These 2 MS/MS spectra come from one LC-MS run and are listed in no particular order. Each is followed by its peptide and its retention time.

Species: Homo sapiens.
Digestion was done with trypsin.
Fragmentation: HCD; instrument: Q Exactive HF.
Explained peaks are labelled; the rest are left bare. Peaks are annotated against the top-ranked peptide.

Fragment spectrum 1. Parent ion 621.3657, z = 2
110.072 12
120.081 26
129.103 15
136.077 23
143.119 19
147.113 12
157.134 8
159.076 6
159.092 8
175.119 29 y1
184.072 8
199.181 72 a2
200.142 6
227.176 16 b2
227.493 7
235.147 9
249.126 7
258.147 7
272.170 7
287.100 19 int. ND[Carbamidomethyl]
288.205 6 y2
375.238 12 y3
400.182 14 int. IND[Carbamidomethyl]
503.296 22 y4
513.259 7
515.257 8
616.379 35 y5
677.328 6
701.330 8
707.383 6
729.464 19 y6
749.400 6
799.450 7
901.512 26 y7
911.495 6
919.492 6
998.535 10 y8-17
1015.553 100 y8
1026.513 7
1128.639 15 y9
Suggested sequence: IIND[Carbamidomethyl]LLQSLR (0.90)
tR = 24.3 min

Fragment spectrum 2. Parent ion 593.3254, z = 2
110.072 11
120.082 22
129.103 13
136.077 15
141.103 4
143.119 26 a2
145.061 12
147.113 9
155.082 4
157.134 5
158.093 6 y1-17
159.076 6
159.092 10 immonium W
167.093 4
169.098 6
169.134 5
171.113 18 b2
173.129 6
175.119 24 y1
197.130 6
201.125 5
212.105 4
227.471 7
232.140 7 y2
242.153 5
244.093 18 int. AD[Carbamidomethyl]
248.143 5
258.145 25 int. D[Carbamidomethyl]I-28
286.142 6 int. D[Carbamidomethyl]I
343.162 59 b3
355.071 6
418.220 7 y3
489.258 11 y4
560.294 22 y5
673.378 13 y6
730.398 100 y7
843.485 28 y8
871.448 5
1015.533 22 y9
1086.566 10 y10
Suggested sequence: VAD[Carbamidomethyl]IGLAAWGR (0.90)
tR = 22.9 min